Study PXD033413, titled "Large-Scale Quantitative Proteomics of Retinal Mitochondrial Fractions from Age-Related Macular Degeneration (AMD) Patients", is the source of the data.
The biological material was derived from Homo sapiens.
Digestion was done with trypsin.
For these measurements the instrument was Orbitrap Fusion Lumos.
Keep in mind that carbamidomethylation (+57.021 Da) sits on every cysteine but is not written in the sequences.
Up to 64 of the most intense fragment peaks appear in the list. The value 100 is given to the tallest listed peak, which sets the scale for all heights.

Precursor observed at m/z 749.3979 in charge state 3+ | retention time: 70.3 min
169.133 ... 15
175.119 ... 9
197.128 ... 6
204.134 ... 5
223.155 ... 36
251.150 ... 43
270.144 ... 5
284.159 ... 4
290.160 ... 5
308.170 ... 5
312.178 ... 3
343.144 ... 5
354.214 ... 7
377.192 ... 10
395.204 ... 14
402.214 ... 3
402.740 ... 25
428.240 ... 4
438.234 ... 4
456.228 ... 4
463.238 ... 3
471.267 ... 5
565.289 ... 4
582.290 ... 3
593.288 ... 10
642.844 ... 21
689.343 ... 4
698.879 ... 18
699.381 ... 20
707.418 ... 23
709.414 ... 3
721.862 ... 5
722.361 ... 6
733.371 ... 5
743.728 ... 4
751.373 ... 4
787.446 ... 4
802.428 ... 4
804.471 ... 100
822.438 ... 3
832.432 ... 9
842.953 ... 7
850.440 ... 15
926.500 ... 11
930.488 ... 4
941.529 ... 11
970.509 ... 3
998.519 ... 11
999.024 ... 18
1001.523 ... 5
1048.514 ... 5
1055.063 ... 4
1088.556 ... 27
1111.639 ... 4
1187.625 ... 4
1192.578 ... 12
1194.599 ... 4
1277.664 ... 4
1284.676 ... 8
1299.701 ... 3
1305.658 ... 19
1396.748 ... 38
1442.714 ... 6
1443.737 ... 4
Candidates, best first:
* HLGSPATSVPGMGLHPPGPPLAR, 99%
Mods: none; Calculated mass: 2245.1790 Da; Matched intensity: 80%; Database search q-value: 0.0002; From protein: Endoplasmic reticulum junction formation protein lunapark (LNPK, Q9C0E8); Stretches of unproven order: P5-S8, G11-M12, P17-A22
Annotation:
804.471 y8
251.150 b2
1396.748 y14
223.155 a2
402.740 y8^2
707.418 y7
699.381 y14^2 isotope
1305.658 b14
999.024 y21^2 isotope
698.879 y14^2
850.440 b9
169.133 VP-CO internal
395.204 b4
1192.578 b13
926.500 y19^2
998.519 y21^2
941.529 y9
377.192 b4-H2O
593.288 PGMGLH internal
175.119 y1
832.432 b9-H2O
354.214 y7^2
197.128 VP internal
722.361 b15^2 isotope
1442.714 b15
343.144 PGMG internal
721.862 b15^2
471.267 y9^2
308.170 b3
270.144 PAT internal
290.160 b3-H2O
1055.063 y22^2
787.446 y8-NH3
743.728 precursor-NH3^3
751.373 b8
1277.664 a14
284.159 SVP internal
1111.639 y11
456.228 PGMGL internal
1299.701 y13